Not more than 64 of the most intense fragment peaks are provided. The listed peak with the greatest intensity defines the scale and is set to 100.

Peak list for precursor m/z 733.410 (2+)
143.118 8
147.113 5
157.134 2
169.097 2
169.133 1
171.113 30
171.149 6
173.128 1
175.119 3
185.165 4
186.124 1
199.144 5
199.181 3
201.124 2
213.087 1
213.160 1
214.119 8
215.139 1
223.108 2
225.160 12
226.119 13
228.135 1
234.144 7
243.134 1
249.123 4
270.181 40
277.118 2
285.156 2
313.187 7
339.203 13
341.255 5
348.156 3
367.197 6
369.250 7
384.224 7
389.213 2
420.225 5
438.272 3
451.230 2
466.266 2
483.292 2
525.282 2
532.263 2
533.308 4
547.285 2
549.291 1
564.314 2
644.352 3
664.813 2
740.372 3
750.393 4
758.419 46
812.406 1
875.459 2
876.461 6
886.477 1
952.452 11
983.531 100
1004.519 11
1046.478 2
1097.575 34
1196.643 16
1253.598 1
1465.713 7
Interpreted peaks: 143.118 a2, 147.113 y1, 171.113 b2, 171.149 internal-VV-CO, 186.124 internal-VN-CO, 199.144 internal-VV, 214.119 internal-VN, 226.119 internal-PQ, 234.144 y2, 270.181 b3, 313.187 internal-VVN, 339.203 internal-PQL, 341.255 a4, 369.250 b4, 384.224 internal-AVVN, 420.225 y3, 451.230 internal-PQPQ, 466.266 b5-NH3, 483.292 b5, 525.282 internal-PQLW, 533.308 y4, 549.291 y9^2, 564.314 internal-PQPQL, 750.393 internal-PQPQLW, 758.419 y6, 886.477 y7, 983.531 y8, 1097.575 y9, 1196.643 y10
Possible peptides:
1. VAVVNPQPQLWSK 0.99
Species: Mus musculus
Residues the ladder does not order: V1-A2, P8-Q9

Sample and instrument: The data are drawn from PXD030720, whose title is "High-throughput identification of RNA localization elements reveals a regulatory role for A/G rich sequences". Species sampled: Mus musculus. The sample: material: RNA pull-down eluate from differentiated neuronal cell lysate; extract: desthiobiotinylated RNA affinity purification. Enzyme used for proteolysis: trypsin. The instrument was Q Exactive HF. Note that fragments of known charge are reported as if singly charged.